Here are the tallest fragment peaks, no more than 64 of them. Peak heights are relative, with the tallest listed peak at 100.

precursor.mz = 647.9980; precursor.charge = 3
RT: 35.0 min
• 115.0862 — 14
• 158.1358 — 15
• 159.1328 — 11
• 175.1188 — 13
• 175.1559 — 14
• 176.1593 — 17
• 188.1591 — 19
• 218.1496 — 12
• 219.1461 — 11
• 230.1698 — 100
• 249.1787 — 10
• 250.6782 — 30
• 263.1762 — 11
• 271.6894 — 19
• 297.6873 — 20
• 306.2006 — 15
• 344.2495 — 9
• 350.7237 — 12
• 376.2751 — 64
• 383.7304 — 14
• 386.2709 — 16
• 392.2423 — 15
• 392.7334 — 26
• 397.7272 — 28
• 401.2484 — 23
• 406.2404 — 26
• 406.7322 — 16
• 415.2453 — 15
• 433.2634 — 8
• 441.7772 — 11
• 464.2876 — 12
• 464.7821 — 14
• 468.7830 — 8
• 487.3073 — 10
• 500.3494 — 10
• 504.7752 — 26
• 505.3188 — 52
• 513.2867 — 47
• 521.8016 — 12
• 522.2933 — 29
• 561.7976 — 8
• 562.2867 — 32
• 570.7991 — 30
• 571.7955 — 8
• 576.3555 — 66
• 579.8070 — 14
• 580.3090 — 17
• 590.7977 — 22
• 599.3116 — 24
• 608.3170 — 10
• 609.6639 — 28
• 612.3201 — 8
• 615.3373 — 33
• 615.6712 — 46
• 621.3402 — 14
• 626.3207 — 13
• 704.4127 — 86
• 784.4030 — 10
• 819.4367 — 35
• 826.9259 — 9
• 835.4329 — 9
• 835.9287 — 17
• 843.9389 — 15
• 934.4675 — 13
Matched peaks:
* 230.1698 = whole tag
* 263.1762 = b2-NH3++
* 271.6894 = b2++
* 306.2006 = b3-H3PO4++
* 376.2751 = y1
* 386.2709 = b1
* 406.2404 = b5-H3PO4++
* 487.3073 = y2-H2O
* 505.3188 = y2
* 513.2867 = b7-H3PO4++
* 570.7991 = b8-H3PO4++
* 576.3555 = y3
* 599.3116 = b9-H3PO4++
* 615.3373 = precursor-H3PO4+++
* 615.6712 = precursor-H3PO4+++ 13C
* 704.4127 = y5
* 819.4367 = y6
* 934.4675 = y7
Putative peptide: (tmt)-RRS(ph)AEVDDGAAEK(tmt)
ID confidence: firm
Close rivals: none found
Modified residues: a TMT 6/10/11-plex tag on the N-terminus, phosphorylation on S3 and a TMT 6/10/11-plex tag on K13
Elemental formula: C71[13C]8H135N22[15N]2O30P
Theoretical neutral mass: 1940.9723 Da
Precursor mass error: -0.0 ppm
Cleavages seen: 8 of 12
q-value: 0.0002
Source protein: HEAT repeat-containing protein 5A (HEATR5A, Q86XA9)
Protein positions: 1645-1657
Protein's organism: Homo sapiens
Stretches of unproven order: S3-V6, G9-A10

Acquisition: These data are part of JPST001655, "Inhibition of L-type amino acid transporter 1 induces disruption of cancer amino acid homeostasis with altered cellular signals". The analysed material came from Homo sapiens. Phosphoproteomics of three human biliary tract cancer cell lines treated briefly with the LAT1 inhibitor JPH203 versus untreated controls. Cells were treated for 15 or 30 minutes to find immediate phosphorylation signaling changes. Protease used: trypsin. MS used: Q Exactive.